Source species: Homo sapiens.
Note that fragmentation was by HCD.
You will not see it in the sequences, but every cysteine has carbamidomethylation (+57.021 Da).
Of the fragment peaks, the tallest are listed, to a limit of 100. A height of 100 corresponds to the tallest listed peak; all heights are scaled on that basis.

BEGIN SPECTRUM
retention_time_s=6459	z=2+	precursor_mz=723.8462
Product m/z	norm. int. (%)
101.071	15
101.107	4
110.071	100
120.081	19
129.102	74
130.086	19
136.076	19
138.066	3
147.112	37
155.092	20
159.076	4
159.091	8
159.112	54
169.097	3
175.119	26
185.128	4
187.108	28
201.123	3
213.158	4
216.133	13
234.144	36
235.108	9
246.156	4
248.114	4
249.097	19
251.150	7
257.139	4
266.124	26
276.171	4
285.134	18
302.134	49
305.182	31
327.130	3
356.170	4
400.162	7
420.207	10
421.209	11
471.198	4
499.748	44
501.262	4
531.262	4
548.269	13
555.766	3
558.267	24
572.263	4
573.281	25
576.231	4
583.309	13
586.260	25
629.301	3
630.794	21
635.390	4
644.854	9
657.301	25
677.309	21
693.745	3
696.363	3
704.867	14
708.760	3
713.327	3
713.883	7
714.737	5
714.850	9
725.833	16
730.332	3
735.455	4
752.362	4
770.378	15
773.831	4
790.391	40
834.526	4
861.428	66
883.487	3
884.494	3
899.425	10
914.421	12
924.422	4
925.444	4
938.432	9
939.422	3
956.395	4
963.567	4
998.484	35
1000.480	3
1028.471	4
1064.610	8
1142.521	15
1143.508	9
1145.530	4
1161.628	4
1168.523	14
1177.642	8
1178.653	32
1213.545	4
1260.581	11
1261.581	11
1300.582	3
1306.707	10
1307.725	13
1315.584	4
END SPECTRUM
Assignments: 101.071 [imm(Q)] | 101.107 [imm(K)] | 110.071 [imm(H)] | 120.081 [imm(F)] | 129.102 [y1-H2O+] | 130.086 [y1-NH3+] | 147.112 [y1+] | 159.076 [internal-AS] | 159.112 [a2+] | 169.097 [b2-H2O+] | 185.128 [internal-AL] | 187.108 [b2+] | 216.133 [y2-H2O+] | 234.144 [y2+] | 257.139 [internal-FH-CO] | 285.134 [internal-FH] | 302.134 [b3+] | 305.182 [y3+] | 356.170 [internal-FHA] | 400.162 [internal-DFH] | 420.207 [y4+] | 471.198 [internal-DFHA] | 499.748 [y9++] | 548.269 [y5+] | 558.267 [a5+] | 573.281 [y10++] | 586.260 [b5+] | 629.301 [a6+] | 630.794 [y11++] | 657.301 [b6+] | 677.309 [y6+] | 770.378 [b7+] | 790.391 [y7+] | 861.428 [y8+] | 899.425 [b8+] | 998.484 [y9+] | 1213.545 [b11+] | 1260.581 [y11+] | 1261.581 [y11+ iso1] | 1300.582 [b12+]
Ranked matches: {"SVDFHALEQDASK": 0.99}
Modifications: none
Precursor error: -0.6 ppm
Share of listed intensity explained: 66%
From protein: Integrator complex subunit 2 (INTS2, Q9H0H0)
Position in protein: 89-101
Species: Homo sapiens
Precursor neutral mass: 1445.678 Da
Order not shown by the fragments: S1-V2